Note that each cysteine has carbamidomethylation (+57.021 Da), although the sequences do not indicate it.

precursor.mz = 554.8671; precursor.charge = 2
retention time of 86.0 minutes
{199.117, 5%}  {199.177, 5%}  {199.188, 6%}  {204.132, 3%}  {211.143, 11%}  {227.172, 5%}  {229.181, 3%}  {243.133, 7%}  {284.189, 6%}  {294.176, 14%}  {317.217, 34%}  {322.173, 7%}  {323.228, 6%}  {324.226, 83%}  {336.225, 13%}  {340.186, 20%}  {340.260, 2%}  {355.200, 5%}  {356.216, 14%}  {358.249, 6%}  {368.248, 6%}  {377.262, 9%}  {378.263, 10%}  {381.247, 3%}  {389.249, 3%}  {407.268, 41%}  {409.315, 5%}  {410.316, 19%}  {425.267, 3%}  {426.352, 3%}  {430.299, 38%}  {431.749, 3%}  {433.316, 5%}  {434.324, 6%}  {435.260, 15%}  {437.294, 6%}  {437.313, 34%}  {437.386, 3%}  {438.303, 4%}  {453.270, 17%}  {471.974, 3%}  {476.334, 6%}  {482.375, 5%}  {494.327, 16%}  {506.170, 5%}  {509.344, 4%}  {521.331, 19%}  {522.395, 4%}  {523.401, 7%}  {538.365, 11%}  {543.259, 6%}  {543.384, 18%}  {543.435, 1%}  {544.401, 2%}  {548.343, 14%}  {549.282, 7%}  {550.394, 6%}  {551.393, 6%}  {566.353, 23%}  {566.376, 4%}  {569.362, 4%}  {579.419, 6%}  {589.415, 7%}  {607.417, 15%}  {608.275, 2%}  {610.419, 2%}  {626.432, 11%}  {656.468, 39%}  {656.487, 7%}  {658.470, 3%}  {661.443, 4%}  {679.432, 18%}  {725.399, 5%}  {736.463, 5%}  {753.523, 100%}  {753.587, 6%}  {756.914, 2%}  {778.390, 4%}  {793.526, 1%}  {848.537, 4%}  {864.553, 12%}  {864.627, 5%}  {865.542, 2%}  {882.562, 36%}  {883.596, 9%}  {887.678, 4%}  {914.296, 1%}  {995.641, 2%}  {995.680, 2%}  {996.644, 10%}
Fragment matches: 199.177: a2, 204.132: y2, 211.143: int PL, 227.172: b2, 243.133: int LE, 317.217: y3, 322.173: int LEP-H2O, 324.226: int PLL, 340.186: int LEP, 340.260: int LLL, 356.216: b3, 377.262: y7^2, 430.299: y4, 435.260: b4-H2O, 437.313: int PLLL, 453.270: b4, 543.384: y5, 548.343: b5-H2O, 550.394: int PLLLL, 566.353: b5, 607.417: int PLLLLG, 656.468: y6, 679.432: b6, 753.523: y7, 864.553: y8-H2O, 865.542: y8-NH3, 882.562: y8, 995.641: y9
Peptide call: LLEPLLLLGK
Certainty: confident, 99%
Not ruled out: -
Chemical formula: C54H97N11O13
Calculated monoisotopic mass: 1107.7267 Da
Precursor mass error: -6.4 ppm
Matched intensity: 60%
Cleavages seen: 8 of 9
Measured neutral mass: 1107.720 Da

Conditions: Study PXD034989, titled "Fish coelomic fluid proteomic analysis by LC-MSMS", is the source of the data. Cleavage enzyme: trypsin. Instrument used: timsTOF Pro.